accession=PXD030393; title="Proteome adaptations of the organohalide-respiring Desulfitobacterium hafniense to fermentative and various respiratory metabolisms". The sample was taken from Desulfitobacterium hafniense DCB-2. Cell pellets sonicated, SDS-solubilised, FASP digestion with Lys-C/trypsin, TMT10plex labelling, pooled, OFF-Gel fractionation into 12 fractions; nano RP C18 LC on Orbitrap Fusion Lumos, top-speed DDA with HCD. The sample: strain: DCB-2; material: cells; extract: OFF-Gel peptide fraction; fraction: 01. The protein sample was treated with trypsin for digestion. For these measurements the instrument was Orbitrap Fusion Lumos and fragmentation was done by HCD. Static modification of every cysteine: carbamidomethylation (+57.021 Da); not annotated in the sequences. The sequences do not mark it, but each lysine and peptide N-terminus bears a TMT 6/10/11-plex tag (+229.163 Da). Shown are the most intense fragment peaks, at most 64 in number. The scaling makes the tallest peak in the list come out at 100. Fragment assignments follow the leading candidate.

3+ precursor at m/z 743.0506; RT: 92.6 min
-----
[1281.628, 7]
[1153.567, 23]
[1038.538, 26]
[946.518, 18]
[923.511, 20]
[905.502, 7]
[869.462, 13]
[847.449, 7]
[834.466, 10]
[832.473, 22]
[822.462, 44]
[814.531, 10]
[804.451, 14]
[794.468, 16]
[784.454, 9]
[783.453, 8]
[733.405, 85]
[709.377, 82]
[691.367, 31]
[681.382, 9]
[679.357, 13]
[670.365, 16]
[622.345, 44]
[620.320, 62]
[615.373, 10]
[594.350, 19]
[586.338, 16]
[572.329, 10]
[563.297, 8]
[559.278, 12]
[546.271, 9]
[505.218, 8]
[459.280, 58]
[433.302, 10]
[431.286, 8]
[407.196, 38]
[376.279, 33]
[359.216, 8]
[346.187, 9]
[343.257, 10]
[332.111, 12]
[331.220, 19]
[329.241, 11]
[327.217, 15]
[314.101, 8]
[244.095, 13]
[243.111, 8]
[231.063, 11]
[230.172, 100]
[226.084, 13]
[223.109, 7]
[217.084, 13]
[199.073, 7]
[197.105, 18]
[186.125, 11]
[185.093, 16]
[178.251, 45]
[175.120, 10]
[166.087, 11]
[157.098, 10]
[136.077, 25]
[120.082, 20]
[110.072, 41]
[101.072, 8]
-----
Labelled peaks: y(1) at 166.087, y(2) at 223.109, y(4) at 407.196, y(5) at 563.297, y(6) at 620.320, y(7) at 733.405, y(8) at 832.473, y(9) at 946.518, b(1) at 331.220, b(2) at 459.280, b(3) at 622.345, b(4) at 709.377, b(5) at 822.462, b(6) at 923.511, b(7) at 1038.538, b(8) at 1153.567, b(9) at 1281.628, y(5)-17 at 546.271, b(4)-18 at 691.367, b(5)-18 at 804.451, b(6)-18 at 905.502, a(2) at 431.286, a(3) at 594.350, a(4) at 681.382, a(5) at 794.468, internal-PS-28 at 157.098, internal-PS at 185.093, internal-TD-18 at 199.073, internal-TD at 217.084, internal-DD at 231.063, internal-QN at 243.111, internal-DQ at 244.095, internal-TDD-18 at 314.101, internal-LGR at 327.217, internal-TDD at 332.111, immonium Q at 101.072, immonium F at 120.082, immonium Y at 136.077, tag ion at 230.172
Top hit: TQYSLTDDQNVLGRPSGF (high, 99%)
Mods: only the fixed ones
Formula: C94[13C]4H152N25[15N]O33
Mass error: +8.1 ppm
Bonds covered: 16 of 17
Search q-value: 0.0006
Organism: Desulfitobacterium hafniense
Neutral mass: 2226.130 Da